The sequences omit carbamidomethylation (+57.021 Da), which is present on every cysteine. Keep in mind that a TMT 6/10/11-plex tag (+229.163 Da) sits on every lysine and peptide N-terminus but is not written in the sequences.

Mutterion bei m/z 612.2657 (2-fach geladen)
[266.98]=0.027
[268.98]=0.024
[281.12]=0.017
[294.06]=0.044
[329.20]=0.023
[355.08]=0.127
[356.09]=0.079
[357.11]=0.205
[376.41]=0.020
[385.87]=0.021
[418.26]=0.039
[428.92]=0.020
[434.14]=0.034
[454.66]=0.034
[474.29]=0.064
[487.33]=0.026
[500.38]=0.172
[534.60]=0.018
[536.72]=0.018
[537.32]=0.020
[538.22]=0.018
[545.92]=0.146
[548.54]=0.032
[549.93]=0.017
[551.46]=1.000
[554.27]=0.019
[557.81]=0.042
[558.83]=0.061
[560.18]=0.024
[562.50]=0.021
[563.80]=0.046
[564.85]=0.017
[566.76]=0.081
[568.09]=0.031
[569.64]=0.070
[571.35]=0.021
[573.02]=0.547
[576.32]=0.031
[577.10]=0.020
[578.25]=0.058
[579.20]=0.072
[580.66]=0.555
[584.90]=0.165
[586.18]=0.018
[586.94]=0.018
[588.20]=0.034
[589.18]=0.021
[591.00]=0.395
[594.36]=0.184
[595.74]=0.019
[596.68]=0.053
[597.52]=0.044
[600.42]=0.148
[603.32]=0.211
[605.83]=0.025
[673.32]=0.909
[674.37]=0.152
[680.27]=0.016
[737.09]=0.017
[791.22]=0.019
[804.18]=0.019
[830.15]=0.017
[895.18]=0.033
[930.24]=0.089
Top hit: VGTGEPCCD
ID confidence: firm
Monoisotopic mass: 1222.5161 Da
Precursor error: +0.6 ppm
Share of listed intensity explained: 38%
Cleavages seen: 4 of 8
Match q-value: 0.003
Source protein: 6-phosphogluconate dehydrogenase, decarboxylating (PGD, P52209)
Position in protein: 164-172
Protein's organism: Homo sapiens
Measured neutral mass: 1222.517 Da
Peptide ends: one end was not made by the enzyme
Assignments:
[266.98]=0.027 ?
[268.98]=0.024 ?
[281.12]=0.017 ?
[294.06]=0.044 y2
[329.20]=0.023 b1
[355.08]=0.127 ?
[356.09]=0.079 ?
[357.11]=0.205 ?
[376.41]=0.020 ?
[385.87]=0.021 ?
[418.26]=0.039 ?
[428.92]=0.020 ?
[434.14]=0.034 ?
[454.66]=0.034 ?
[474.29]=0.064 ?
[487.33]=0.026 b3
[500.38]=0.172 ?
[534.60]=0.018 ?
[536.72]=0.018 ?
[537.32]=0.020 ?
[538.22]=0.018 ?
[545.92]=0.146 ?
[548.54]=0.032 ?
[549.93]=0.017 ?
[551.46]=1.000 y4
[554.27]=0.019 ?
[557.81]=0.042 ?
[558.83]=0.061 ?
[560.18]=0.024 ?
[562.50]=0.021 ?
[563.80]=0.046 ?
[564.85]=0.017 ?
[566.76]=0.081 ?
[568.09]=0.031 ?
[569.64]=0.070 ?
[571.35]=0.021 ?
[573.02]=0.547 ?
[576.32]=0.031 ?
[577.10]=0.020 ?
[578.25]=0.058 ?
[579.20]=0.072 ?
[580.66]=0.555 ?
[584.90]=0.165 ?
[586.18]=0.018 ?
[586.94]=0.018 ?
[588.20]=0.034 ?
[589.18]=0.021 ?
[591.00]=0.395 ?
[594.36]=0.184 ?
[595.74]=0.019 ?
[596.68]=0.053 ?
[597.52]=0.044 ?
[600.42]=0.148 ?
[603.32]=0.211 precursor-H2O++
[605.83]=0.025 ?
[673.32]=0.909 b5
[674.37]=0.152 b5 13C
[680.27]=0.016 ?
[737.09]=0.017 ?
[791.22]=0.019 ?
[804.18]=0.019 ?
[830.15]=0.017 ?
[895.18]=0.033 y8
[930.24]=0.089 b7

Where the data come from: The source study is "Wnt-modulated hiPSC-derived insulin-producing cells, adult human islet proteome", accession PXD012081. This sample is of Homo sapiens origin. The sample: run type: fraction series; material: hiPSC-derived pancreatic endocrine cells and adult pancreatic islets (mixed in TMT pool); extract: basic pH reversed-phase peptide fraction. The protein sample was treated with trypsin for digestion. Mass spectrometer Orbitrap Fusion, fragmentation CID. The fragment scans are low resolution (about ±0.5 m/z).